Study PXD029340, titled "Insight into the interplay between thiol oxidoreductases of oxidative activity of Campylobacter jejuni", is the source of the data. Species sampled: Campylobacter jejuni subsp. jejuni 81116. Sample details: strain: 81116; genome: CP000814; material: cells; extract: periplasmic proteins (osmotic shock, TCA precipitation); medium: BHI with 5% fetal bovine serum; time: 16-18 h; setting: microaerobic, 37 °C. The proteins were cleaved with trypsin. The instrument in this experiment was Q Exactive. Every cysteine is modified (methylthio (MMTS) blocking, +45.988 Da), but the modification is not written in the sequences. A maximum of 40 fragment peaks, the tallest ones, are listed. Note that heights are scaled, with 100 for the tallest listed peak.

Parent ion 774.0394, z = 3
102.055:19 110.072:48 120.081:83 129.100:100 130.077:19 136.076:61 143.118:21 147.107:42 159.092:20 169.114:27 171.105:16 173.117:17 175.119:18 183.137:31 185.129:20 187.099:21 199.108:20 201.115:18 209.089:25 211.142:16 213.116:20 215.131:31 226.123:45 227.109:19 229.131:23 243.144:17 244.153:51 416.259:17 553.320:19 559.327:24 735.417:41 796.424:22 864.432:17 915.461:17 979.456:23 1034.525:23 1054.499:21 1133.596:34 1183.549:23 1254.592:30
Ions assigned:
  102.055 immonium E
  110.072 immonium H
  120.081 immonium F
  136.076 immonium Y
  159.092 immonium W
  173.117 y3++
  175.119 y1
  226.123 b2-NH3
  229.131 y2-NH3
  243.144 b2
  416.259 y4
  553.320 y5
  796.424 y7
  979.456 b17-H2O++
  1054.499 y9
  1183.549 y10
  1254.592 y11
Best hit: NKYDLFADVAEEEGWHAVAR, 90%
Modified residues: none; Molecular formula: C104H150N28O33; Explained intensity: 44%; Bonds covered: 9 of 19; Residues the ladder does not order: N1-K2, Y3-V9, G14-W15, V18-A19